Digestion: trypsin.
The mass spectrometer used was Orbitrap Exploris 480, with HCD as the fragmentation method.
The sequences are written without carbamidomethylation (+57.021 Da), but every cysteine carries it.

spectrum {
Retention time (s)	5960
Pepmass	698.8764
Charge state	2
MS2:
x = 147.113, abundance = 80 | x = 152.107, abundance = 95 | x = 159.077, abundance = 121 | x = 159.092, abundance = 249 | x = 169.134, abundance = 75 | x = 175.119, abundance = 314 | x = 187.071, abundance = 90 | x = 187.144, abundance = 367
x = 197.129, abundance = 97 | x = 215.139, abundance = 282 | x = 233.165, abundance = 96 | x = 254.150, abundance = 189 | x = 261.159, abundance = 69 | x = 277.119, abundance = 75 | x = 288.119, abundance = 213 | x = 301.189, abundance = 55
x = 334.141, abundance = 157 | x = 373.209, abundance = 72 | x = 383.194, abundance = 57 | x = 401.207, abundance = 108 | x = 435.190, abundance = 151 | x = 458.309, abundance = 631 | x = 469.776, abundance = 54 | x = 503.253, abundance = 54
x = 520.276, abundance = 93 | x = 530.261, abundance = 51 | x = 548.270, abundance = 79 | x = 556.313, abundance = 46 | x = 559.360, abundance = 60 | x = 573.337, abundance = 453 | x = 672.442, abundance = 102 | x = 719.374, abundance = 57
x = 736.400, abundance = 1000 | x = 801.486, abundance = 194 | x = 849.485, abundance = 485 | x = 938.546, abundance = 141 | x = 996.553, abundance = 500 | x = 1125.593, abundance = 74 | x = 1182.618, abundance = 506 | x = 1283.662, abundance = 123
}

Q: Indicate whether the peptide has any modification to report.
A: Yes, the peptide has deamidation on N8.

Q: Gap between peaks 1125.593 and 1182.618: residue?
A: Delta = 57.025; match: glycine (G) (residue mass 57.021).

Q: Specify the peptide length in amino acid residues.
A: 12 amino acid residues.

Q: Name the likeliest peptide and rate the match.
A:
#1 LTGEFIYN[+0.9840]GILR [98%]

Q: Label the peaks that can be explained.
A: internal-TG = 159.077, y1 = 175.119, internal-GE = 187.071, a2 = 187.144, b2-H2O = 197.129, b2 = 215.139, internal-FI-CO = 233.165, b3-H2O = 254.150, internal-FI = 261.159, internal-EF = 277.119, internal-TGE = 288.119, internal-GEF = 334.141, a4 = 373.209, b4-H2O = 383.194, b4 = 401.207, internal-TGEF = 435.190, y4 = 458.309, a5 = 520.276, b5-H2O = 530.261, b5 = 548.270, y5-NH3 = 556.313, y5 = 573.337, y6-NH3 = 719.374, y6 = 736.400, y7 = 849.485, y8 = 996.553, y9 = 1125.593, y10 = 1182.618, y11 = 1283.662

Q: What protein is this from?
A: Serpin-20 (100272185, C0J8G9), residues 37 to 48.

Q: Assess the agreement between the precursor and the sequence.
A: The deviation from the calculated m/z of 698.8772 is -1.1 ppm.

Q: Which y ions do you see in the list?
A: y1, y4, y5, y6, y7, y8, y9, y10 and y11.

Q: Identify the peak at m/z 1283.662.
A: At m/z 1283.662: y11, corresponding to the last 11 residues (TGEFIYNGILR), charge 1+.